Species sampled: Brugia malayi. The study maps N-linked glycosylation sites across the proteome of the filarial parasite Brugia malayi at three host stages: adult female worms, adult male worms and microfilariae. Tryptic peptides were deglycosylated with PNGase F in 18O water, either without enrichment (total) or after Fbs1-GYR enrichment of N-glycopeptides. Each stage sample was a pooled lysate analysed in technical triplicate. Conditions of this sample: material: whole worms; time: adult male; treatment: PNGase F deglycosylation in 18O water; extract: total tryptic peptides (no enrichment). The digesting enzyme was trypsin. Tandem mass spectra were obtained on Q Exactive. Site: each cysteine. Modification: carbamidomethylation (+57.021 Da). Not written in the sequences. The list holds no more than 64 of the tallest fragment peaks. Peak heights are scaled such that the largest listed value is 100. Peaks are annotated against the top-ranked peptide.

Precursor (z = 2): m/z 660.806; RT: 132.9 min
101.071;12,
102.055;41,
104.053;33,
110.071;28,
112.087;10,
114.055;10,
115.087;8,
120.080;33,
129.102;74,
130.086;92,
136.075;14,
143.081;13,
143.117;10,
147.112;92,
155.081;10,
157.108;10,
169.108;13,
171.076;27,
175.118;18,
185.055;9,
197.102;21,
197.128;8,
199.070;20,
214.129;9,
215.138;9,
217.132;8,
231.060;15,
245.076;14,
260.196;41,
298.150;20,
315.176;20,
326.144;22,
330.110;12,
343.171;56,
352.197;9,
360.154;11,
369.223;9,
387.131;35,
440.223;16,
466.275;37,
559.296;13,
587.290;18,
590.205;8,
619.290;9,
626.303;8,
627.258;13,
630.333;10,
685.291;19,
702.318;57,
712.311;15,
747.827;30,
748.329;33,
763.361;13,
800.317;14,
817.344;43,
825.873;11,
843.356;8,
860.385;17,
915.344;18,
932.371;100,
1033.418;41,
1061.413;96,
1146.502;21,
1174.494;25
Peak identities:
147.112 → y1 +K
260.196 → y2 +I
619.290 → y5 +DDE
214.129 → b2 +RG
343.171 → b3 +E
440.223 → b4 +P
587.290 → b5 +F
702.318 → b6 +D
817.344 → b7 +D
932.371 → b8 +D
1061.413 → b9 +E
1174.494 → b10 +I
129.102 → y1-H2O
130.086 → y1-NH3
197.102 → b2-NH3
326.144 → b3-NH3
685.291 → b6-NH3
800.317 → b7-NH3
915.344 → b8-NH3
315.176 → a3
559.296 → a5
1033.418 → a9
1146.502 → a10
231.060 → int(DD)
245.076 → int(DE)
360.154 → int(PFD)
590.205 → int(PFDDD)
102.055 → immonium E
112.087 → immonium R-NH3
120.080 → immonium F
Call: RGEPFDDDEIK (99%)
PTMs: none | Molecular formula: C56H85N15O22 | Monoisotopic mass: 1319.5994 Da | Share of listed intensity explained: 66% | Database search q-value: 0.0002 | Neutral mass: 1319.597 Da